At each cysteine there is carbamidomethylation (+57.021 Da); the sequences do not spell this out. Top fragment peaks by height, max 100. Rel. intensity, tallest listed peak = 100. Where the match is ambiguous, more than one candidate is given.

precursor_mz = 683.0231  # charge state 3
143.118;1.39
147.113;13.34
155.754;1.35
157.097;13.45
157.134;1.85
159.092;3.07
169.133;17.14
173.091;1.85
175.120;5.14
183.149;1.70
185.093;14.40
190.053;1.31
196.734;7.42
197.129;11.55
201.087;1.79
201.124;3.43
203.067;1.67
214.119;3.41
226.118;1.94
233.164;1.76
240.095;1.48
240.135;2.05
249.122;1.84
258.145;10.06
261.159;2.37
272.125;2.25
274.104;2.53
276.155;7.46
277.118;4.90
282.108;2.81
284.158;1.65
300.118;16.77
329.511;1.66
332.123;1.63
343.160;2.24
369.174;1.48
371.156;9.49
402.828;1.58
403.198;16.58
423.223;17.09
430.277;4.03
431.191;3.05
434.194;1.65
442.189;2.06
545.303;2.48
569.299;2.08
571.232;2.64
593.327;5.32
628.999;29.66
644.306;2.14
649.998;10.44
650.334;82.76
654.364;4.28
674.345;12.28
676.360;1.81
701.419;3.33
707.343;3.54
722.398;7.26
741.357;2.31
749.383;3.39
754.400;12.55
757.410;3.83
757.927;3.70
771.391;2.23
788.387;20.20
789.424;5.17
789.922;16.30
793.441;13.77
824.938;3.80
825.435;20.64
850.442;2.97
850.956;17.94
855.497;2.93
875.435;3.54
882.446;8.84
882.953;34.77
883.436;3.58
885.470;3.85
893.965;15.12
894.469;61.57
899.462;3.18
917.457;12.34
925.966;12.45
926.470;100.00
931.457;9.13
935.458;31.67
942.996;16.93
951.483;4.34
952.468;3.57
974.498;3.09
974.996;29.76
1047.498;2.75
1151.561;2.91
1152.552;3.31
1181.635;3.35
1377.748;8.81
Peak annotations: 147.113 -> y1 +K, 276.155 -> y2 +E, 423.223 -> y3 +F, 593.327 -> y5 +GI, 1377.748 -> y12, 789.424 -> y14^2 +AE, 824.938 -> y15^2 +A, 882.446 -> y16^2 +D, 925.966 -> y17^2 +S, 974.498 -> y18^2 +P, 649.998 -> y18^3, 197.129 -> b2 +VP, 284.158 -> b3 +S, 258.145 -> y2-H2O, 893.965 -> y17-CH4SO^2, 917.457 -> y17-NH3^2, 169.133 -> a2
Interpretation: VPSDAAEALRSPLM[Oxidation]GIFEK
Certainty: 99%
Not ruled out: none found
Modified residues: oxidation on M14
Chemical formula: C90H147N23O29S
Calculated monoisotopic mass: 2046.0456 Da
Explained intensity: 18%
Cleavages seen: 10 of 18
Protein match: Rab GDP dissociation inhibitor (SMACR_01701, A0A8S9A132)
Position in protein: 129-147
Measured neutral mass: 2046.047 Da
Residues whose order the peaks leave open: A6-E7, A8-M14, G15-I16

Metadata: The sample originates from Sordaria macrospora. The sample: strain: R19027 (wild type); genotype: wild type; genome: PRJNA391581; material: mycelium; time: 7 days; medium: BMM liquid medium; method: trypsin digestion, pH 8. Protease used: trypsin.